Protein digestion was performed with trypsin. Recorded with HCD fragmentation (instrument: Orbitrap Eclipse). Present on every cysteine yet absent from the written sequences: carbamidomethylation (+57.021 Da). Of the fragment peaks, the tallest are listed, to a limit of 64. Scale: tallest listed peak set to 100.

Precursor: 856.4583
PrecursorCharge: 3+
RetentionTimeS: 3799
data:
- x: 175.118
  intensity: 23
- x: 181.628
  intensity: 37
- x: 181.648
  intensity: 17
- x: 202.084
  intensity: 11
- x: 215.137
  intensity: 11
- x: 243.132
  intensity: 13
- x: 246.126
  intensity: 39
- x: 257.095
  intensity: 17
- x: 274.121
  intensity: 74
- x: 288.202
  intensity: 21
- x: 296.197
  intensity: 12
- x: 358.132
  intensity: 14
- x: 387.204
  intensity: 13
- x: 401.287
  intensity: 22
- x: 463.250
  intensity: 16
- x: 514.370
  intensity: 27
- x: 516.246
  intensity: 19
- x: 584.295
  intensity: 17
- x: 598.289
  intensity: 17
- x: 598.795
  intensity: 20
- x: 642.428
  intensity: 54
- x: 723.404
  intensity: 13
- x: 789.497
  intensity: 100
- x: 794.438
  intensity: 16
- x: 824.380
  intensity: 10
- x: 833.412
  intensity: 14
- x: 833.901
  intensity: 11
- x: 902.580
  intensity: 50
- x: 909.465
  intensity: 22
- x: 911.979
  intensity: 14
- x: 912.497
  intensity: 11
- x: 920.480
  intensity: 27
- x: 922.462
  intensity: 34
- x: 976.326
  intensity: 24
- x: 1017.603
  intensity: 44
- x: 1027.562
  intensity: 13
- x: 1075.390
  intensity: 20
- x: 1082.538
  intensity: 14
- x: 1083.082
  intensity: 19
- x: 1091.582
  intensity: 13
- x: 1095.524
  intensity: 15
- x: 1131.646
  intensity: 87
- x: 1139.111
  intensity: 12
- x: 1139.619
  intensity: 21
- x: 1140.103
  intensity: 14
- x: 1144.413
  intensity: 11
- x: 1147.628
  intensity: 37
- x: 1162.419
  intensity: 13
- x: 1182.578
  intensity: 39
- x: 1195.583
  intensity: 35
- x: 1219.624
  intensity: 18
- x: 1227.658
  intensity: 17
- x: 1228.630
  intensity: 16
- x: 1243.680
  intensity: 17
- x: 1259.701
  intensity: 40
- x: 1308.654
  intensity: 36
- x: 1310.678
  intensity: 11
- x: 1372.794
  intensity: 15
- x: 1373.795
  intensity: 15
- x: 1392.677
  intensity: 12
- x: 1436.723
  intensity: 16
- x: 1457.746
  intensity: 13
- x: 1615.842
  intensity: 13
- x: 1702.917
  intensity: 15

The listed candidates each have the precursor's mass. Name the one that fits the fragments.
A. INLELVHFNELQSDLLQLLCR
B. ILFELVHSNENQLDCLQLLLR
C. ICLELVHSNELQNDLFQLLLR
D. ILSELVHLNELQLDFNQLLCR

Option C: ICLELVHSNELQNDLFQLLLR.

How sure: almost certain, 99%
What each peak is: 175.118 is y1, 202.084 is internal SN, 215.137 is internal LE-CO, 243.132 is internal LE, 246.126 is a2, 274.121 is b2, 288.202 is y2, 358.132 is internal QND, 387.204 is b3, 401.287 is y3, 514.370 is y4, 516.246 is b4, 598.289 is b10^2+, 598.795 is b10^2+ isotope, 642.428 is y5, 789.497 is y6, 824.380 is b14-H2O^2+, 833.412 is b14^2+, 902.580 is y7, 911.979 is y15-NH3^2+, 920.480 is y15^2+, 1017.603 is y8, 1131.646 is y9, 1139.111 is y19-NH3^2+, 1139.619 is y19-NH3^2+ isotope, 1147.628 is y19^2+, 1195.583 is b10, 1227.658 is y20^2+, 1259.701 is y10, 1308.654 is b11, 1372.794 is y11, 1373.795 is y11 isotope, 1436.723 is b12, 1702.917 is y14